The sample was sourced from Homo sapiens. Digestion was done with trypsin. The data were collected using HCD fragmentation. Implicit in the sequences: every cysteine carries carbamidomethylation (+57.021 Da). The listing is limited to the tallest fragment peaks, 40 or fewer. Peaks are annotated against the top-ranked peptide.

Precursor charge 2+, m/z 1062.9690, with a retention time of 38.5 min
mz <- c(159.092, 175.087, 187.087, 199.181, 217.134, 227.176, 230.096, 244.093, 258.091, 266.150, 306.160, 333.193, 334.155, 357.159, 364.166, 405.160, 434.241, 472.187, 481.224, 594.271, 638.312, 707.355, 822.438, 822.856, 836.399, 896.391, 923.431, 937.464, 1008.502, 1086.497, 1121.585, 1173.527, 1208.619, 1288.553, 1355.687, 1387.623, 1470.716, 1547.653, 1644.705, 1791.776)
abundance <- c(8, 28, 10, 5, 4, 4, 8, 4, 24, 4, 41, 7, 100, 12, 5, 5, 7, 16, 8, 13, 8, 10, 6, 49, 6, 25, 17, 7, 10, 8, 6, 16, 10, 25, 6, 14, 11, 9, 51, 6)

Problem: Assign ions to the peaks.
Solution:
333.193: y2
434.241: y3
594.271: y4
707.355: y5
836.399: y6
923.431: y7
1086.497: y8
1173.527: y9
1288.553: y10
1387.623: y11
1547.653: y12
1644.705: y13
822.856: y13 2+
1791.776: y14
896.391: y14 2+
334.155: b2
481.224: b3
306.160: a2
230.096: internal PC-CO
258.091: internal PC
357.159: internal PCV
405.160: internal FPC
472.187: internal PCVD
159.092: imm W

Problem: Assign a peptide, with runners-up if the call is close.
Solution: FWFPCVDSYSELCTWK
Est. probability: 99%
Lower-ranked matches: nothing close

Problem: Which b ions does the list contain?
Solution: b2 and b3.

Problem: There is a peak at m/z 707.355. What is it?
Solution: The peak at m/z 707.355 is y5: the last 5 residues (LCTWK), charge 1+.

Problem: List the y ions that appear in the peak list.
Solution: y2, y3, y4, y5, y6, y7, y8, y9, y10, y11, y12, y13 and y14.

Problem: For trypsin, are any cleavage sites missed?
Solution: Zero.